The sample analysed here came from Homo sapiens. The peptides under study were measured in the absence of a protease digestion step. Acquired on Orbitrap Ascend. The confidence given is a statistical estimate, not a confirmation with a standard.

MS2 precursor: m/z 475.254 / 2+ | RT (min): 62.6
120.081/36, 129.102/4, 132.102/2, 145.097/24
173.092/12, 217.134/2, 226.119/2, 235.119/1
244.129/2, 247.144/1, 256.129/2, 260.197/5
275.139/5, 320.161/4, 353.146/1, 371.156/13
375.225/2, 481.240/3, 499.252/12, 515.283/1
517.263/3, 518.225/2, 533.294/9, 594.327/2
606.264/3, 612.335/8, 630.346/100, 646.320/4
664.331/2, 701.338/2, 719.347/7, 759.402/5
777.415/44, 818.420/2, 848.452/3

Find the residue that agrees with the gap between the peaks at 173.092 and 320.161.
The peaks are 147.069 apart, matching phenylalanine (F) with residue mass 147.068.

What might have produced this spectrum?
TAFPGTDKL
Reliability: confident

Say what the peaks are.
m/z 120.081: immonium F
m/z 132.102: y1
m/z 145.097: a2
m/z 173.092: b2
m/z 244.129: internal-DK
m/z 256.129: internal-PGT
m/z 260.197: y2
m/z 320.161: b3
m/z 371.156: internal-PGTD
m/z 375.225: y3
m/z 499.252: internal-PGTDK
m/z 515.283: y5-H2O
m/z 533.294: y5
m/z 612.335: y6-H2O
m/z 630.346: y6
m/z 759.402: y7-H2O
m/z 777.415: y7
m/z 848.452: y8